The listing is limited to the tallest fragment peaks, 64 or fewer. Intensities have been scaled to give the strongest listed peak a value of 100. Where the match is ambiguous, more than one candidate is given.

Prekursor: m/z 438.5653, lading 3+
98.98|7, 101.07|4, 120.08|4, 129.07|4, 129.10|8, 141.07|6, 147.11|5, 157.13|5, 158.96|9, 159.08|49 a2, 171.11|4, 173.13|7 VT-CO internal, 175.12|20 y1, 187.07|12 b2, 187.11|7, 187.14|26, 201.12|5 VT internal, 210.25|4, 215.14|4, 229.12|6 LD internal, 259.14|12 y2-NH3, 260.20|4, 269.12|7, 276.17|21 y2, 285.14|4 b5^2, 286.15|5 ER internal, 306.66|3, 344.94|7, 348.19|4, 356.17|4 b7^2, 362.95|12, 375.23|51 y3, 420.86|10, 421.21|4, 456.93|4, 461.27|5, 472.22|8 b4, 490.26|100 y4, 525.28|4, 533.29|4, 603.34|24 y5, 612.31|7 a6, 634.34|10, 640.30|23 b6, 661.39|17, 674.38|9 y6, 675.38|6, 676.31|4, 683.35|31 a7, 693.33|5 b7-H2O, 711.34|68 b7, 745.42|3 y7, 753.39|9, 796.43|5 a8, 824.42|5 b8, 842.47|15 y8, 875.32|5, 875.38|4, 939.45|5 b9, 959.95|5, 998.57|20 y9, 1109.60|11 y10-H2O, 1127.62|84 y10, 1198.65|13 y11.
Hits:
  DAERPAALDVTR (firm, 99%)
Theoretical neutral mass: 1312.6735 Da; Share of listed intensity explained: 74%; Source protein: Flagellin (flaB2, A0A060HIR5); Position in protein: 179-190; Residues whose order the peaks leave open: none

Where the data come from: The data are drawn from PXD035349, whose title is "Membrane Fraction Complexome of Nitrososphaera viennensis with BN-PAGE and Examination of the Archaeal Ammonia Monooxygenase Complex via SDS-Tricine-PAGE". The sample was taken from Nitrososphaera viennensis EN76. Recorded for this sample: strain: EN76; material: membrane fraction; medium: freshwater medium with ammonium chloride and pyruvate; setting: continuous bioreactor culture; extract: n-dodecyl-beta-D-maltoside solubilised membrane proteins, gel bands. Proteolysis: trypsin. The data come from Q Exactive HF. Multiply charged fragments may be listed at their singly charged m/z, since the data were charge-deconvoluted.